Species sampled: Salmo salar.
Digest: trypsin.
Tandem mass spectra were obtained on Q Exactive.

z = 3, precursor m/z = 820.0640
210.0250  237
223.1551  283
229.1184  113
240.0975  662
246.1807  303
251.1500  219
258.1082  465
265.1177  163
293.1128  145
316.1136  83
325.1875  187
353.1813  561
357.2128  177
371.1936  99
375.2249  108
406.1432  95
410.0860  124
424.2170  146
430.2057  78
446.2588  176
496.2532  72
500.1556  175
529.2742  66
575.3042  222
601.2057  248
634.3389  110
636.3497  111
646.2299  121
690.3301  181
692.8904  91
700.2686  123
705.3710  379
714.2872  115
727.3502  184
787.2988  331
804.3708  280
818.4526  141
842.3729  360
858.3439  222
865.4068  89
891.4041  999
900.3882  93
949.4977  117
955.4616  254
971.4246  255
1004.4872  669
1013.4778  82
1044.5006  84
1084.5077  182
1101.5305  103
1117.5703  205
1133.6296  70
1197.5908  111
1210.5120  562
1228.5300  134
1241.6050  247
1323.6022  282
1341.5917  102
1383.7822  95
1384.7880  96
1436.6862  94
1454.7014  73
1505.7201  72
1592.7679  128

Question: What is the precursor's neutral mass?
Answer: 2457.170 Da, the result of (m/z minus 1.00728) times 3.

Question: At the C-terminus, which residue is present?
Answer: Lysine (K)

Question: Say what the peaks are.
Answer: y2 +VK = 246.1807 | y3 +E = 375.2249 | y4 +A = 446.2588 | y5 +E = 575.3042 | y6 +D = 690.3301 | y7 +N = 804.3708 | y8 +S = 891.4041 | y9 +L = 1004.4872 | y10 +L = 1117.5703 | y13 +C[Carbamidomethyl]DL = 1505.7201 | y14 +S = 1592.7679 | y15^2 +H = 865.4068 | y19^2 = 1044.5006 | b2 +EQ = 258.1082 | b3 +L = 371.1936 | b11 = 1228.5300 | b12 +L = 1341.5917 | b13 +L = 1454.7014 | y3-H2O = 357.2128 | b2-H2O = 240.0975 | b3-H2O = 353.1813 | b4-H2O = 424.2170 | b11-H2O = 1210.5120 | b12-H2O = 1323.6022 | b13-H2O = 1436.6862 | int(DL) = 229.1184 | int(DEA) = 316.1136 | int(HSC[Carbamidomethyl]D) = 500.1556

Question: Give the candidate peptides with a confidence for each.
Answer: EQLASVTHSC[Carbamidomethyl]DLLLSNDEAEVK
Confidence: 0.99

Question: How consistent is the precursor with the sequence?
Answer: m/z (calc) = 820.0637; error = +0.3 ppm.

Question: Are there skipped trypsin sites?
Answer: Count: 0.

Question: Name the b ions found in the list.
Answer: b2, b3, b11, b12 and b13.

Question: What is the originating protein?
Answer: Apolipoprotein B-100 (apoba, A0A1S3SQ44), residues 3577 to 3598.